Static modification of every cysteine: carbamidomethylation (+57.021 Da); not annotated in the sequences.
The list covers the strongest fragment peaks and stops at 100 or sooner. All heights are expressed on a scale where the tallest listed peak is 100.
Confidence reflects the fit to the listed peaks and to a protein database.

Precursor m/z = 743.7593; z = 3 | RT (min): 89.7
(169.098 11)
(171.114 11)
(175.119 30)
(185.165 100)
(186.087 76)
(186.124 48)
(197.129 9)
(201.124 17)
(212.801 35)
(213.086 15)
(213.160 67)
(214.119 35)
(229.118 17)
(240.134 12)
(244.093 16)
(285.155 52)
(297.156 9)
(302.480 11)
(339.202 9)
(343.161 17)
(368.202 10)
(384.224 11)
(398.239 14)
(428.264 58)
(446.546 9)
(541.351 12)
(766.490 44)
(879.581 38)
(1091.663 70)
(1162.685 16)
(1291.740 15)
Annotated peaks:
y1	175.119
y4	428.264
y5	541.351
y7	766.490
y8	879.581
y10	1091.663
y11	1162.685
y12	1291.740
b2	213.160
b4	398.239
a2	185.165
int AP	169.098
int VA	171.114
int AN	186.087
int NV-CO	186.124
int PV	197.129
int VE-CO	201.124
int PD	213.086
int NV	214.119
int VE	229.118
int EN	244.093
int VAN	285.155
int VEN	343.161
int VANV	384.224
Candidate peptides: {"LVANVVENVEAPDLPKLPVGR": 0.99}
PTMs: none | Formula: C100H169N27O30 | Calculated monoisotopic mass: 2228.2529 Da | Precursor error: +1.4 ppm | Explained intensity: 89% | Bond coverage: 10 of 20 | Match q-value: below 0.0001 | Observed mass: 2228.256 Da

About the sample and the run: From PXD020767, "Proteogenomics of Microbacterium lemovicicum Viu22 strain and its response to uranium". Taxonomy: Microbacterium sp. LEw-1055. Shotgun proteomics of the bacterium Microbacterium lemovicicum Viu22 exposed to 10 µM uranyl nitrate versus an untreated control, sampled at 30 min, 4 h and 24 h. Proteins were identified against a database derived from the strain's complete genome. Sample conditions: strain: Viu22. Peptides were generated by digestion with trypsin. Tandem mass spectra were obtained on Q Exactive HF.